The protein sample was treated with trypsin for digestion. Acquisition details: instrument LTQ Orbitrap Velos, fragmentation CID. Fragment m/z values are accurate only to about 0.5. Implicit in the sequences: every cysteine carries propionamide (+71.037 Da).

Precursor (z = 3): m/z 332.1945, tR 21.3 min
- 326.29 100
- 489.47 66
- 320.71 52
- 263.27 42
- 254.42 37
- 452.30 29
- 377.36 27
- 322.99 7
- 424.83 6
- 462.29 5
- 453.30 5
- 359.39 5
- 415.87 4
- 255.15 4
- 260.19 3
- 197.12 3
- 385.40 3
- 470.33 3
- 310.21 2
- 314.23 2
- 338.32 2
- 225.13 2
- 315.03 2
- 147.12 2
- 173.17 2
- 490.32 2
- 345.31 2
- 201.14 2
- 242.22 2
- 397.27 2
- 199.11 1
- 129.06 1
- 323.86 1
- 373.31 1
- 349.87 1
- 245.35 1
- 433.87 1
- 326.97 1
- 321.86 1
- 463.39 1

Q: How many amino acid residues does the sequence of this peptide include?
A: Residue count: 8.

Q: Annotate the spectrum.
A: 260.19: y2 +LK, 263.27: y4 2+ +QH, 320.71: y5 2+ +D, 377.36: y6 2+ +I, 470.33: b4, 225.13: b2-NH3, 452.30: b4-H2O, 326.29: precursor-H2O 3+, 453.30: b4-H2O M+1

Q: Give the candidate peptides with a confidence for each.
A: QIIDQHLK [secure]

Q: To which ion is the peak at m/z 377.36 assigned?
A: m/z 377.36 corresponds to y6 2+, i.e. the last 6 residues (IDQHLK), charge 2+.

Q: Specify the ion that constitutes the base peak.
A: At m/z 326.29: precursor-H2O 3+, corresponding to the whole peptide after loss of water.

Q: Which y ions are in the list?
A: y2, y4, y5 and y6.

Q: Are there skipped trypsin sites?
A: There are none.